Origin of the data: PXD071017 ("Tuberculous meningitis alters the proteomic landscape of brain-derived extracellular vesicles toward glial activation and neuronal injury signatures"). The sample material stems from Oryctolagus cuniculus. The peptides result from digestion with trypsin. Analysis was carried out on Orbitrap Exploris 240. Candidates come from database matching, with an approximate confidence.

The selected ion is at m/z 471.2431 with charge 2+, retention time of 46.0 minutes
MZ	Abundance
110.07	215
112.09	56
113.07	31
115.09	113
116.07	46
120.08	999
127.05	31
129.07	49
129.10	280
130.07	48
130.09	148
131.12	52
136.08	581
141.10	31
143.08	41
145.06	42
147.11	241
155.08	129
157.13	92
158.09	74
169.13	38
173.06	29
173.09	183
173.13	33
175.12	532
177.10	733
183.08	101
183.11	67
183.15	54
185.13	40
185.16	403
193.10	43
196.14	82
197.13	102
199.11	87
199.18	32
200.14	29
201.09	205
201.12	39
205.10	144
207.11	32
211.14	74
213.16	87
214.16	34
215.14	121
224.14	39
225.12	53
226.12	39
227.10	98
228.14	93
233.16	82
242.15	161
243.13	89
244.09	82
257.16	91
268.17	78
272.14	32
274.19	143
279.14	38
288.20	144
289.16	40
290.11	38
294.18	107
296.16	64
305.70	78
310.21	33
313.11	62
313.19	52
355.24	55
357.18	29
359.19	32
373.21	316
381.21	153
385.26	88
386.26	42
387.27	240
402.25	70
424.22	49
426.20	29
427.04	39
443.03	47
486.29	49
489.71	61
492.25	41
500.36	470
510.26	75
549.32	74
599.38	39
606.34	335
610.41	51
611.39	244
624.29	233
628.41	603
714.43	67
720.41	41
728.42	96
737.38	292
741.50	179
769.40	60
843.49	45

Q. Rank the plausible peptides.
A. {"GFLNESFK": "highly likely"}

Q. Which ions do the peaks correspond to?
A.
- y(1), 147.11
- y(2), 294.18
- y(3), 381.21
- y(4), 510.26
- y(5), 624.29
- y(6), 737.38
- b(2), 205.10
- y(1)-H2O, 129.10
- y(1)-NH3, 130.09
- y(4)-H2O, 492.25
- a(2), 177.10
- internal-LNE, 357.18
- imm(F), 120.08
Looks chimeric with: EAIQLIVR, charge 2, m/z 471.29; its peaks: y(1) 175.12, b(2) 201.09, y(2) 274.19, y(3) 387.27, y(4) 500.36, y(5) 628.41, y(6) 741.50